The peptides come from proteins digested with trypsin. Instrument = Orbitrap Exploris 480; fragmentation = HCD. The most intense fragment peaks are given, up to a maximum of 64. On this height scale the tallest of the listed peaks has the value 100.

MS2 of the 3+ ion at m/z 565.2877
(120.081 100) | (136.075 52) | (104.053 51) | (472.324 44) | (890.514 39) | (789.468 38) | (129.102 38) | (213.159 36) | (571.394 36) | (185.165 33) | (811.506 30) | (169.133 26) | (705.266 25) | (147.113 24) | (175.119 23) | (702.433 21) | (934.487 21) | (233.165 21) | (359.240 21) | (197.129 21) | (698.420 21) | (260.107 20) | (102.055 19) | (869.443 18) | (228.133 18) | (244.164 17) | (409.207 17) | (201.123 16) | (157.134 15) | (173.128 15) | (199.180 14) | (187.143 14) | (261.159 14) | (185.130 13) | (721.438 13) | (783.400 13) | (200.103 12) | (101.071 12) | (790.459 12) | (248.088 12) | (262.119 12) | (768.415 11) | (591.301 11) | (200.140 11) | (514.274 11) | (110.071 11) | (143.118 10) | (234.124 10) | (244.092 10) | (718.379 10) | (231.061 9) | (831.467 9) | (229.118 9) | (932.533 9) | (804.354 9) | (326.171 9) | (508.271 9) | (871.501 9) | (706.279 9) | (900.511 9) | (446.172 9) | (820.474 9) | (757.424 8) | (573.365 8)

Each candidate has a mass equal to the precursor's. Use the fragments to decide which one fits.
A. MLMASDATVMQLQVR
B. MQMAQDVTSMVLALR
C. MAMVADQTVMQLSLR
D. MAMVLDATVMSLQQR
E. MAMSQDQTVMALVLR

B, namely MQMAQDVTSMVLALR. Compare the matched b and y ions: 1 for A, 9 for B, 1 for C, 1 for D and 3 for E.

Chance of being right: 99%
Peak identities: [(101.071, "imm. Q"), (104.053, "imm. M"), (175.119, "y1+"), (260.107, "b2+"), (359.240, "y3+"), (446.172, "int(MAQD)"), (472.324, "y4+"), (571.394, "y5+"), (702.433, "y6+"), (705.266, "b6+"), (789.468, "y7+"), (890.514, "y8+")]